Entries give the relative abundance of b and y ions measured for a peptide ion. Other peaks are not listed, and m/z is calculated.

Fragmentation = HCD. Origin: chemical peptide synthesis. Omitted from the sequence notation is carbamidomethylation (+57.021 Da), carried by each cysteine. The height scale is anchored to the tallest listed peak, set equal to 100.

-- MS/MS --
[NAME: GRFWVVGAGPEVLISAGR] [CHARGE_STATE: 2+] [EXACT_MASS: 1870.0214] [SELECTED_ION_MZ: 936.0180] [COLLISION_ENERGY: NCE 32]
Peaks
	175.1190; 100 (y1)
	214.1299; 33 (b2)
	232.1404; 24 (y2)
	390.2096; 24 (y4)
	616.3777; 19 (y6)
	628.3328; 19 (b12²⁺)
	715.4461; 20 (y7)
	873.4730; 43 (b8)
	930.4944; 29 (b9)
	941.5414; 23 (y9)
	998.5629; 48 (y10)
	1069.6000; 29 (y11)
	1126.6215; 74 (y12)
	1156.5898; 47 (b11)
	1225.6899; 59 (y13)
	1255.6582; 33 (b12)
	1324.7583; 40 (y14)
	1368.7423; 35 (b13)
	1481.8263; 31 (b14)
	1510.8376; 21 (y15)

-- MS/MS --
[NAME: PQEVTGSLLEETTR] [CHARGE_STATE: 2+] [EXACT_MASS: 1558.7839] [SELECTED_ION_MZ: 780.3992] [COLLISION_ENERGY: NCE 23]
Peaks
	175.1190; 11 (y1)
	226.1186; 95 (b2)
	355.1612; 76 (b3)
	377.2143; 10 (y3)
	454.2296; 63 (b4)
	506.2569; 16 (y4)
	555.2773; 23 (b5)
	612.2988; 9 (b6)
	635.2995; 22 (y5)
	699.3308; 8 (b7)
	731.8728; 15 (y13²⁺)
	748.3835; 40 (y6)
	812.4149; 14 (b8)
	861.4677; 21 (y7)
	925.4989; 9 (b9)
	948.4996; 31 (y8)
	1005.5211; 62 (y9)
	1106.5688; 100 (y10)
	1205.6372; 37 (y11)
	1334.6798; 81 (y12)

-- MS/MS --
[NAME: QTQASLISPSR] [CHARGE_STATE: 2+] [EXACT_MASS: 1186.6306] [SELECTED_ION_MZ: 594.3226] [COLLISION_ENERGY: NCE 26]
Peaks
	230.1135; 17 (b2)
	358.1721; 5 (b3)
	359.2037; 28 (y3)
	429.2092; 3 (b4)
	446.2358; 100 (y4)
	559.3198; 68 (y5)
	672.4039; 37 (y6)
	759.4359; 69 (y7)
	830.4730; 51 (y8)
	958.5316; 46 (y9)
	1059.5793; 4 (y10)

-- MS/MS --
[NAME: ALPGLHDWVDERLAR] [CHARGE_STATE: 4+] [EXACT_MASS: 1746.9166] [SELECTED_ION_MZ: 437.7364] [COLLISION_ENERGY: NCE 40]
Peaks
	175.1190; 19 (y1)
	185.1284; 10 (b2)
	246.1561; 6 (y2)
	258.1743; 12 (y4²⁺)
	322.6956; 100 (y5²⁺)
	339.2027; 1 (b4)
	359.2401; 10 (y3)
	380.2090; 5 (y6²⁺)
	429.7432; 5 (y7²⁺)
	432.8863; 7 (y10³⁺)
	470.5810; 1 (y11³⁺)
	489.5881; 1 (y12³⁺)
	515.3412; 1 (y4)
	521.9391; 1 (y13³⁺)
	522.7829; 21 (y8²⁺)
	580.2964; 13 (y9²⁺)
	644.3839; 2 (y5)
	648.8258; 7 (y10²⁺)
	705.3679; 1 (y11²⁺)
	733.8786; 4 (y12²⁺)
	759.4108; 1 (y6)
	858.4792; 1 (y7)
	1044.5585; 1 (y8)
	1159.5854; 1 (y9)

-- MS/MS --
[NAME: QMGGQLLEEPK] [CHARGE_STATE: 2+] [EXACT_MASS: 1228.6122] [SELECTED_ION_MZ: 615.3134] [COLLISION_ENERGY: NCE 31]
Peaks
	147.1128; 9 (y1)
	244.1656; 100 (y2)
	260.1064; 8 (b2)
	317.1278; 2 (b3)
	373.2082; 14 (y3)
	374.1493; 19 (b4)
	502.2508; 29 (y4)
	615.3348; 59 (y5)
	728.4189; 42 (y6)
	856.4775; 5 (y7)
	913.4989; 10 (y8)
	970.5204; 66 (y9)
	986.4612; 1 (b9)
	1083.5139; 1 (b10)
	1101.5609; 9 (y10)

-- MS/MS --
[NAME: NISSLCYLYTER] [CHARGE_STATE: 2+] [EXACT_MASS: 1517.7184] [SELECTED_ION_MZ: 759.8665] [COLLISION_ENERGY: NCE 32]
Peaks
	175.1190; 10 (y1)
	228.1343; 38 (b2)
	304.1616; 3 (y2)
	315.1663; 7 (b3)
	402.1983; 2 (b4)
	405.2092; 11 (y3)
	502.7289; 2 (y7²⁺)
	515.2824; 1 (b5)
	559.2710; 1 (y8²⁺)
	568.2725; 19 (y4)
	675.3130; 1 (b6)
	681.3566; 15 (y5)
	838.3763; 1 (b7)
	844.4199; 24 (y6)
	1004.4506; 48 (y7)
	1117.5347; 18 (y8)
	1204.5667; 30 (y9)
	1291.5988; 100 (y10)